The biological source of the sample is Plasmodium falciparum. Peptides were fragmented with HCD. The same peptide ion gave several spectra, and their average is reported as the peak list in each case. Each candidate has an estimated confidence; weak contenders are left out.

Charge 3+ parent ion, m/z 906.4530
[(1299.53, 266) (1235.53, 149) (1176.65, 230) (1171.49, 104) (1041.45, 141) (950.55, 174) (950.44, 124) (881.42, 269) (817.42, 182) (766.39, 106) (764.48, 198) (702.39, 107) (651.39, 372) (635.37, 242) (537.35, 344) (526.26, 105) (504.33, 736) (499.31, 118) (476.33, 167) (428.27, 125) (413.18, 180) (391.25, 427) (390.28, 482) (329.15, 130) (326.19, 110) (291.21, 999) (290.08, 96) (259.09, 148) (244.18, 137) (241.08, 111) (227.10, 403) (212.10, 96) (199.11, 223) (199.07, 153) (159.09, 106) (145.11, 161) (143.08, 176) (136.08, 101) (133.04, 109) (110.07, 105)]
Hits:
#1 (+144.10)-VFIM(+15.99)DDC(+57.02)EEIIPEW(+15.99)LNFVK(+144.10) (95%)
Modifications: an iTRAQ 4-plex tag on the N-terminus, oxidation on M4, carbamidomethylation on C7, oxidation on W14 and an iTRAQ 4-plex tag on K19
Chemical formula: C119[13C]6H189N25[15N]2O36S2
Calculated monoisotopic mass: 2716.3372 Da
Share of listed intensity explained: 74%
Identified fragments: 133.04 imm. C(cam), 145.11 tag ion, 159.09 imm. W, 199.11 internal-PE-CO, 227.10 internal-PE, 241.08 internal-EE-H2O, 244.18 b1, 259.09 internal-EE, 290.08 internal-C(+57.02)E, 291.21 y1, 390.28 y2, 391.25 b2, 476.33 a3, 504.33 b3, 537.35 y3, 651.39 y4, 702.39 b5-CH4SO, 764.48 y5, 766.39 b5, 817.42 b6-CH4SO, 881.42 b6, 1041.45 b7, 1235.53 b9-CH4SO, 1299.53 b9